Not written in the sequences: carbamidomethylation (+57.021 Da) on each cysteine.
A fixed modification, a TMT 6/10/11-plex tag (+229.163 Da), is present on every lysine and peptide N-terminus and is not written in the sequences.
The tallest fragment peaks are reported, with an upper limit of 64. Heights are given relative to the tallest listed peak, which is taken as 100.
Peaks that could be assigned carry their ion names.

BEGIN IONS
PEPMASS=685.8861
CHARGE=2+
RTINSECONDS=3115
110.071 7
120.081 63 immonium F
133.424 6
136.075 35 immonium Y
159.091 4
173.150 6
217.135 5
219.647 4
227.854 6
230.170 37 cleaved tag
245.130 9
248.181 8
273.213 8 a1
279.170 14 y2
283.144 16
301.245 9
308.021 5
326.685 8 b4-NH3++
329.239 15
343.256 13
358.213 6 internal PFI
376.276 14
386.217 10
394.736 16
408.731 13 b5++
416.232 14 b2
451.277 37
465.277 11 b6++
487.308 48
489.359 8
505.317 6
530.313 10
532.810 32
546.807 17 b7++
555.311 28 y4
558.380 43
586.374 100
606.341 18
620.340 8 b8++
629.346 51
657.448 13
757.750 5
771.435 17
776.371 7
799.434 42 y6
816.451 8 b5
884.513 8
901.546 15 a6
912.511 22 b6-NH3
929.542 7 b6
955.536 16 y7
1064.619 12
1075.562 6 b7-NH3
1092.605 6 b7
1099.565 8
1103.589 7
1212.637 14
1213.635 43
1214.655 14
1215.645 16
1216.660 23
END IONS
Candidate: ADRPFIYFL
Certainty: confident
Mods: only the fixed ones | Molecular formula: C65[13C]4H100N13[15N]O15 | Share of listed intensity explained: 36% | Bond coverage: 6 of 8 | Protein match: Serpin E3 (SERPINE3, A8MV23) | Location: 377-385 | Measured neutral mass: 1369.758 Da

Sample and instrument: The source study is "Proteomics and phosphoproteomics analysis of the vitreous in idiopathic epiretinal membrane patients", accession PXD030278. Species sampled: Homo sapiens. Experimental condition: material: vitreous humor. enzyme=trypsin. Instrument: Orbitrap Exploris 480; fragmentation: HCD.